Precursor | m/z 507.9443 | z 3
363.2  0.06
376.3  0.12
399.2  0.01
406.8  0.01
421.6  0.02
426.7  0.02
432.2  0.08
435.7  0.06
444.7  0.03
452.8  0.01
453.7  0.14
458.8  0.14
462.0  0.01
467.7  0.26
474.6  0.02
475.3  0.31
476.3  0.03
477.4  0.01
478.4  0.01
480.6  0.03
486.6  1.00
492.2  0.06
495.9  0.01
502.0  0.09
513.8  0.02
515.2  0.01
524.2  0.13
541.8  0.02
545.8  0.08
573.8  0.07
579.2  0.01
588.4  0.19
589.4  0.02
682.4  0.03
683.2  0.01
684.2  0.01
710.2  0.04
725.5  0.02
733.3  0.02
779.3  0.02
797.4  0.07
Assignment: [+229.1629]-SDM[+15.9949]MSHLVK[+229.1629] (confidence 0.85); [+229.1629]-SDMM[+15.9949]SHLVK[+229.1629] (confidence 0.15)
Positional isomers that this scan does not fully resolve.
Formula: C59[13C]8H114N14[15N]2O19S2 | Mass error: +0.9 ppm | Intensity explained: 52% | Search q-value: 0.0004 | Protein: DNA replication licensing factor MCM5 (MCM5, P33992) | Location: 142-150 | Organism: Homo sapiens
Identified fragments for the leading candidate:
376.3 → y1
475.3 → y2
588.4 → y3
725.5 → y4
363.2 → y4²⁺
545.8 → y7²⁺
432.2 → b2
710.2 → b4
797.4 → b5
467.7 → b6²⁺
524.2 → b7²⁺
573.8 → b8²⁺
458.8 → b6-H2O²⁺
502.0 → precursor-H2O³⁺
476.3 → y2 isotope
589.4 → y3 isotope

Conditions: organism=Homo sapiens. Experimental condition: run type: fraction series; strain: Jurkat; material: cells; health: T-cell acute lymphoblastic leukemia cell line; time: 4 hours; tmt channels: vehicle (DMSO) x3, ALV1 1 µM, ALV2 1 µM; fraction: 2. Proteins were proteolysed with trypsin. Instrument = Orbitrap Fusion Lumos; fragmentation = CID. Fragment masses are of low resolution, good to about 0.5 m/z.